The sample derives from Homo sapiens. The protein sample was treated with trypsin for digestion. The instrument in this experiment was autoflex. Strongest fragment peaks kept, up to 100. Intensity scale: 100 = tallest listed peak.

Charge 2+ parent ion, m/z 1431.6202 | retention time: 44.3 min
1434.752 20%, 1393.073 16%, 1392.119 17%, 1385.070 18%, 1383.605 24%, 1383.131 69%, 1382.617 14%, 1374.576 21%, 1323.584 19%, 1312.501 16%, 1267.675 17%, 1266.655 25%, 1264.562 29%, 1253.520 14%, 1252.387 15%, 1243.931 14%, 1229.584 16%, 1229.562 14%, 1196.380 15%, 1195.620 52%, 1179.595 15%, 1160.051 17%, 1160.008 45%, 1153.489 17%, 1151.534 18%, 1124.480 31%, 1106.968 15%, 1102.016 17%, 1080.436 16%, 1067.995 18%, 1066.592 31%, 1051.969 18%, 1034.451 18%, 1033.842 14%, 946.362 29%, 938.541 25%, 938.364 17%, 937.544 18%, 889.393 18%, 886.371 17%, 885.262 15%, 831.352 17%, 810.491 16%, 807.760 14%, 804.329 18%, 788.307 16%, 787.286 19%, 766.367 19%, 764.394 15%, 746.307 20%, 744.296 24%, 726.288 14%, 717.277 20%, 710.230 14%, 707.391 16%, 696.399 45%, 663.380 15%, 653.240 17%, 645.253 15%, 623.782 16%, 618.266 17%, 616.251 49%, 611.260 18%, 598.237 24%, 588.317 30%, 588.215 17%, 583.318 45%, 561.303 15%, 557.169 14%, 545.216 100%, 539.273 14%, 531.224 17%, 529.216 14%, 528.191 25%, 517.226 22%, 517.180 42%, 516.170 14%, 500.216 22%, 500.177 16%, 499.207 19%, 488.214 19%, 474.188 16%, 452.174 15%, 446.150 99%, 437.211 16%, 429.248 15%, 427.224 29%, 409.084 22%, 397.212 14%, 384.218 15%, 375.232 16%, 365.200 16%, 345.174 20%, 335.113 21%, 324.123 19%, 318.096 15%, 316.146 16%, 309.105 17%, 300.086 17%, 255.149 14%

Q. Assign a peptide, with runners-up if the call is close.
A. DSDQVAQSDGEES[+79.9663]PAAEEQLLGEHIK - strong; or DSDQVAQS[+79.9663]DGEESPAAEEQLLGEHIK - very weak
The site of the modification is ambiguous.

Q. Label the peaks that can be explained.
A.
583.318	y5
696.399	y6 +L
937.544	y8 +QL
1066.592	y9 +E
1195.620	y10 +E
1266.655	y11 +A
1434.752	y13 +PA
318.096	b3 +DSD
446.150	b4 +Q
545.216	b5 +V
616.251	b6 +A
831.352	b8 +QS
946.362	b9 +D
1160.051	y22-H3PO4++
1264.562	y23-NH3++
300.086	b3-H2O
528.191	b5-NH3
598.237	b6-H2O
517.226	a5
1382.617	precursor-H3PO4++
437.211	int LGEH

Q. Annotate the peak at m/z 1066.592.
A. m/z 1066.592, ion y9, the last 9 residues (EQLLGEHIK), charge 1+.

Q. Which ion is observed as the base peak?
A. m/z 545.216: b5, the first 5 residues (DSDQV), charge 1+.